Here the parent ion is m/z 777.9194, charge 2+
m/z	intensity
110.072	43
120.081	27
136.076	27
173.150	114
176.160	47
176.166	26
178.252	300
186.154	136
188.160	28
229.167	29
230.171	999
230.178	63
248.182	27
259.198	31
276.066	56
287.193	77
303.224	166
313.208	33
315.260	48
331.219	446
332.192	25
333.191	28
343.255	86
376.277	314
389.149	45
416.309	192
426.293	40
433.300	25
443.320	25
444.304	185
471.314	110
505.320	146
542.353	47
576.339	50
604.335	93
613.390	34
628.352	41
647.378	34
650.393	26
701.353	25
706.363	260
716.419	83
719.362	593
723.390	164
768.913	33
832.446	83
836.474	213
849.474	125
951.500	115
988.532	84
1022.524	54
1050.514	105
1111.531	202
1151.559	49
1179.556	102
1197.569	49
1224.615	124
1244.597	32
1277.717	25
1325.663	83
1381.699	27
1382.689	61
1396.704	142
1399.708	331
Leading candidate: [TMT6plex]-TIC[Carbamidomethyl]DIW[Dioxidation]EK[TMT6plex]
Conf.: high
PTMs: a TMT 6/10/11-plex tag on the N-terminus, carbamidomethylation on C3, dioxidation on W6 and a TMT 6/10/11-plex tag on K8
Calculated mass: 1553.8165 Da
Matched intensity: 65%
Bond coverage: 7 of 7
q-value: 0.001
Protein match: Sulfite reductase, dissimilatory-type alpha subunit (Dhaf_0252, B8G0Q1)
Location: 104-111
Species: Desulfitobacterium hafniense
Observed mass: 1553.824 Da
Stretches of unproven order: none
Marked peaks: 376.277 y_1, 505.320 y_2, 723.390 y_3, 836.474 y_4, 951.500 y_5, 1111.531 y_6, 1224.615 y_7, 331.219 b_1, 444.304 b_2, 604.335 b_3, 719.362 b_4, 832.446 b_5, 1050.514 b_6, 1179.556 b_7, 706.363 y_3-NH3, 426.293 b_2-H2O, 701.353 b_4-H2O, 303.224 a_1, 416.309 a_2, 576.339 a_3, 1022.524 a_6, 1151.559 a_7, 768.913 p-H2O++, 276.066 internal C[Carbamidomethyl]D, 389.149 internal IC[Carbamidomethyl]D, 230.171 tag ion

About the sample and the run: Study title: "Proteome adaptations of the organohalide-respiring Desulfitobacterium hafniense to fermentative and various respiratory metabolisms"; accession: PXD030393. Sampled organism(s): Desulfitobacterium hafniense DCB-2. Recorded for this sample: strain: DCB-2; material: cells; extract: OFF-Gel peptide fraction; fraction: 02. Peptides were generated by digestion with trypsin. MS2 spectra: HCD, acquired on Orbitrap Fusion Lumos.